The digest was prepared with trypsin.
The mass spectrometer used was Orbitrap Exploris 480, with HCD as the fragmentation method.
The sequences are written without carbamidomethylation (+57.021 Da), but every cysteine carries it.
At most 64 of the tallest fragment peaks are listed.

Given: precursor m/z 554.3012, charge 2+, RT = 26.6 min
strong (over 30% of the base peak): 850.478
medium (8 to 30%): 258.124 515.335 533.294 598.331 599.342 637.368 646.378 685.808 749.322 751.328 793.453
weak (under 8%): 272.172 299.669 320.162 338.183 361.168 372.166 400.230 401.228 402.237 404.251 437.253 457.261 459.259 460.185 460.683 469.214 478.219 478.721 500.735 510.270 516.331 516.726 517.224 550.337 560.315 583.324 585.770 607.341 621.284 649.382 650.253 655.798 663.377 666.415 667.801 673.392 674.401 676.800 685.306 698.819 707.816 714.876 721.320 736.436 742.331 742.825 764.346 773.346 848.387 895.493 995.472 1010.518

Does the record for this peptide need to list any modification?
No modification to report.

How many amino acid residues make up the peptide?
10 residues.

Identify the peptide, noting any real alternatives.
* AWGGVSLVYR | confident, 99%

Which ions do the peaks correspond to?
ion	m/z
y2	338.183
y3	437.253
y4	550.337
y5	637.368
y6	736.436
y7	793.453
y8	850.478
b2	258.124
b4	372.166
y9-NH3^2	510.270

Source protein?
FAD-binding FR-type domain-containing protein (MXAN_5336, Q1D1I7), residues 719 to 728.

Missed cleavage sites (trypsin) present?
Count: 0.

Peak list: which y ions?
y2, y3, y4, y5, y6, y7 and y8.

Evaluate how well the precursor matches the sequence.
+0.5 ppm, based on a calculated m/z of 554.3009.